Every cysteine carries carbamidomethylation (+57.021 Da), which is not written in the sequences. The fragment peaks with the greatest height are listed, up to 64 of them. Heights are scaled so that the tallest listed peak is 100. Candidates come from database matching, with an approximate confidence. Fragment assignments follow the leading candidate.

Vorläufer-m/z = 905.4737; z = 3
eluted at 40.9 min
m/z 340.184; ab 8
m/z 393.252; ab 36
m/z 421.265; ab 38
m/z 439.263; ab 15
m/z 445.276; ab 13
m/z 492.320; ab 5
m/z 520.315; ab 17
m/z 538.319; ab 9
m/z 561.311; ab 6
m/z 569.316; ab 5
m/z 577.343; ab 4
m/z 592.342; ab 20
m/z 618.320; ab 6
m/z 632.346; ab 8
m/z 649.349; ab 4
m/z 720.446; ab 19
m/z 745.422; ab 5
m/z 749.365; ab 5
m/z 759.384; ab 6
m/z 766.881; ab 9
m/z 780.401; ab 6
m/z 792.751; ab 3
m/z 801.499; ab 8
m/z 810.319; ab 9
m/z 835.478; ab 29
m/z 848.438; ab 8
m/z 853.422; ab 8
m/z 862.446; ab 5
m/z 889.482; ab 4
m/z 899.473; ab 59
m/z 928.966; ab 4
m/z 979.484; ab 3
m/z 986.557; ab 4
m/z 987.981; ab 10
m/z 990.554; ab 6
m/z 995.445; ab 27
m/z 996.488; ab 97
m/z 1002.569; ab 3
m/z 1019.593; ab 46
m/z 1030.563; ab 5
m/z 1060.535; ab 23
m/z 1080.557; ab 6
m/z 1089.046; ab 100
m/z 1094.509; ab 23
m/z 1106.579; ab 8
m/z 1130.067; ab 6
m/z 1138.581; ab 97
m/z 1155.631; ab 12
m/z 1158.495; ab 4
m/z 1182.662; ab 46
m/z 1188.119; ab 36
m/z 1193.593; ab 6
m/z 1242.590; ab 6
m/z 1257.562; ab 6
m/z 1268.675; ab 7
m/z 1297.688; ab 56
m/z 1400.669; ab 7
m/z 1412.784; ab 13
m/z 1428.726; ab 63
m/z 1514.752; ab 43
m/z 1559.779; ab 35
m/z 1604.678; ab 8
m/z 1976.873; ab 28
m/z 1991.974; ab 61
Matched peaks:
445.276,y4
592.342,y5
720.446,y6
835.478,y7
1019.593,y9
1182.662,y10
1297.688,y11
649.349,y11(2+)
1428.726,y12
1559.779,y13
1991.974,y17
996.488,y17(2+)
1060.535,y18(2+)
1089.046,y19(2+)
1138.581,y20(2+)
1188.119,y21(2+)
340.184,b3
439.263,b4
538.319,b5
1155.631,b11
766.881,b14(2+)
889.482,y8-NH3
1002.569,y9-NH3
987.981,y17-NH3(2+)
1130.067,y20-NH3(2+)
520.315,b5-H2O
577.343,b6-H2O
990.554,b10-H2O
569.316,b11-H2O(2+)
1268.675,b12-H2O
1514.752,b14-H2O
899.473,prec-H2O(3+)
Best match: EPLVVGKPSTFMMDYLADKFGIQK (prob. 0.99)
Molecular formula: C125H196N28O35S2
Bonds covered: 14 of 23
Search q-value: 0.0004
Precursor neutral mass: 2713.399 Da
Stretches of unproven order: E1-L3, P8-F11, L16-A17, G21-K24

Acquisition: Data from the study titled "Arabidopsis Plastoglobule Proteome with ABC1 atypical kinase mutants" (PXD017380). The sample was sourced from Arabidopsis thaliana. Experimental condition: strain: Col-0; time: 2.5 weeks growth; medium: soil, 16 hour photoperiod. Peptides were generated by digestion with trypsin. Instrument for these spectra: Q Exactive.